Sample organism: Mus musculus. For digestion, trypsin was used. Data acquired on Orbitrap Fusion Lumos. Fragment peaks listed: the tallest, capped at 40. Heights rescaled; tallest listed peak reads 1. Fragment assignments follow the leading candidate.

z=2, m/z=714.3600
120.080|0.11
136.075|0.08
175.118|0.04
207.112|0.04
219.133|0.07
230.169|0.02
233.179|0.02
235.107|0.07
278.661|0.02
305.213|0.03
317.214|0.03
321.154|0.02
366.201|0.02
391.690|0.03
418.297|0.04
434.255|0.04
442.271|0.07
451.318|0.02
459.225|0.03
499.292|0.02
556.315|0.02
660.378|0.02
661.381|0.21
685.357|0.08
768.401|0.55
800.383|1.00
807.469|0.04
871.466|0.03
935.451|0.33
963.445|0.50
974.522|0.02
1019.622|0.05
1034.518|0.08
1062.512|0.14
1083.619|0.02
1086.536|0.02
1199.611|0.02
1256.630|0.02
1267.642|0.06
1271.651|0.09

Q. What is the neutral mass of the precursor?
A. A neutral mass of 1426.705 Da follows from (m/z − 1.00728) × 2.

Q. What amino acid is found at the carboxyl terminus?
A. Leucine or isoleucine (L/I).

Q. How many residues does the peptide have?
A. 10 residues.

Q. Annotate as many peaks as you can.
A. 800.383 -> b5; 963.445 -> b6; 935.451 -> a6; 1062.512 -> b7; 120.080 -> immonium F; 685.357 -> b4; 136.075 -> immonium Y; 1034.518 -> a7; 219.133 -> y2; 235.107 -> int FS; 442.271 -> b1; 207.112 -> int FS-CO; 305.213 -> intact tag; 391.690 -> b5-H2O(2+); 556.315 -> b3; 499.292 -> b2; 366.201 -> y3

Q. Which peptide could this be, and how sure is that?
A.
1) [TMTpro]-HGGEDYVFSL - high